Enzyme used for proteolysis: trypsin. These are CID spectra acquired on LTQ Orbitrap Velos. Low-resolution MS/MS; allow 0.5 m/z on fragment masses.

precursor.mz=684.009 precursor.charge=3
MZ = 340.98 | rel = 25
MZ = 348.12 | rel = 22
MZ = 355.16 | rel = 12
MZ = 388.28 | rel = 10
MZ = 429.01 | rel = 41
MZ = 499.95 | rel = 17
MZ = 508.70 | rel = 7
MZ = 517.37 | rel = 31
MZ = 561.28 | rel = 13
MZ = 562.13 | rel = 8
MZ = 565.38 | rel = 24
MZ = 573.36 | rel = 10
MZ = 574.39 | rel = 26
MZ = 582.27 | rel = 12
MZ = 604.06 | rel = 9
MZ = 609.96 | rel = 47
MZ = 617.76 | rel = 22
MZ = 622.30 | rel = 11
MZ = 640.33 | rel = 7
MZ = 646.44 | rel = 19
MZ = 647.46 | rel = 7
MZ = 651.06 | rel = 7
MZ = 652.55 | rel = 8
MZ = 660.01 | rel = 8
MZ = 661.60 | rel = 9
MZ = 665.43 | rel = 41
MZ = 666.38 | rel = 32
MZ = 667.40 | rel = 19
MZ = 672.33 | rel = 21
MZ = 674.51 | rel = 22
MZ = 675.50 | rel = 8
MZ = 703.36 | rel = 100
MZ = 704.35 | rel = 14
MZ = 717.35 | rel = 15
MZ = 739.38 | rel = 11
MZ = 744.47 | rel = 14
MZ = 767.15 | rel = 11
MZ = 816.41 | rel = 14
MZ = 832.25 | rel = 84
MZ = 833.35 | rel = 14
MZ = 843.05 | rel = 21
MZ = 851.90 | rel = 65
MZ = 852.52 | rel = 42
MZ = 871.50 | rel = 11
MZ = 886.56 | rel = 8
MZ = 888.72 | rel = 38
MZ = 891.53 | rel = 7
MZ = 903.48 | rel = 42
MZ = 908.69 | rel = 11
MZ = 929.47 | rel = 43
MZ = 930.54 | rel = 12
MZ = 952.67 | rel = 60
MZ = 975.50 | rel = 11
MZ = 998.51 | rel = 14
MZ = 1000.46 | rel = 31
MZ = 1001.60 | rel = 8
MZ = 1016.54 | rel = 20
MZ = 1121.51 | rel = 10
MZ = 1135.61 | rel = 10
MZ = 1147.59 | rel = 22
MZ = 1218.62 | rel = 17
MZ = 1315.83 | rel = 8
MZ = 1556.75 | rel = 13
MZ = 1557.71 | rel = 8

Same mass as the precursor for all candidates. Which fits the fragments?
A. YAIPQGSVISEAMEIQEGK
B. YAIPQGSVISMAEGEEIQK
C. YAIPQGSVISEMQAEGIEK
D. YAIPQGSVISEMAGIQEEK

Select B (YAIPQGSVISMAEGEEIQK). Matched fragment ions of the b and y series: 16 for A, 21 for B, 15 for C and 16 for D.

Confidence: secure
Peaks accounted for: y6 703.36; b16(2+) or y7 832.25; y16(2+) 851.90; b18(2+) 952.67; b12(2+) 609.96; b9 929.47; y8 903.48; b13-H2O(2+) 665.43; b17(2+) 888.72; y4 517.37; b11(2+) 574.39; b11-H2O(2+) 565.38; b13(2+) 674.51; y11(2+) 617.76; b3 348.12; b11 1147.59; y16-H2O(2+) 843.05; b10 1016.54; y5 646.44; b10-H2O(2+) 499.95; b12 1218.62; b7 717.35; y6 13C 704.35; b8 816.41; b10-H2O 998.51; y10(2+) 561.28; b9 13C 930.54; y17(2+) 908.69; y14(2+) 739.38; y3 388.28; y10 1121.51; b5 573.36; y8-NH3 886.56; y5 13C 647.46